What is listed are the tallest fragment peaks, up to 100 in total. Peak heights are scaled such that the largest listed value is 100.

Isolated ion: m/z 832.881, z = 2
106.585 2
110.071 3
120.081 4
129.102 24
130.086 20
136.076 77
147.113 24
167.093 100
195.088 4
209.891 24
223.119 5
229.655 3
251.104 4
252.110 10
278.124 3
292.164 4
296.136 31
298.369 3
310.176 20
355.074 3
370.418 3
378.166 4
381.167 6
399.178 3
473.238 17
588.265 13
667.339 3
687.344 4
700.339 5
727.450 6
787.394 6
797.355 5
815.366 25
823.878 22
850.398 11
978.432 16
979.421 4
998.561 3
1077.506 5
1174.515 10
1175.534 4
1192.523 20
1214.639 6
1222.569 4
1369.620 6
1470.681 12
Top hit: H[+57.0215]TFTGVDYVDYYK, uncertain, 60% or [+57.0215]-HTFTGVDYVDYYK, outside chance, 30%
The site of the modification is ambiguous.
From protein: Coenzyme F420:L-glutamate ligase-like domain-containing protein (CD630_19530, Q187R2); Position in protein: 154-166; Taxon: Clostridioides difficile; Precursor neutral mass: 1663.747 Da
Assigned peaks for the first candidate:
110.071 H immonium
120.081 F immonium
129.102 y1-H2O
130.086 y1-NH3
136.076 Y immonium
147.113 y1
167.093 a1
278.124 b2-H2O
292.164 y2-H2O
296.136 b2
310.176 y2
378.166 internal-VDY
399.178 b7-H2O^2
473.238 y3
588.265 y4
687.344 y5
700.339 b6
797.355 b7-H2O
815.366 b7
823.878 parent-H2O^2
850.398 y6
978.432 b8
1077.506 b9
1174.515 b10-H2O
1192.523 b10
1222.569 y10
1369.620 y11
1470.681 y12

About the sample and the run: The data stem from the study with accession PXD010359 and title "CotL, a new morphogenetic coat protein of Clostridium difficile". Material from Clostridioides difficile 630 was analysed. The sample: strain: 630; material: spores; extract: total spore proteins, urea 8 M. Digestion was done with trypsin. Instrument: Q Exactive HF, HCD.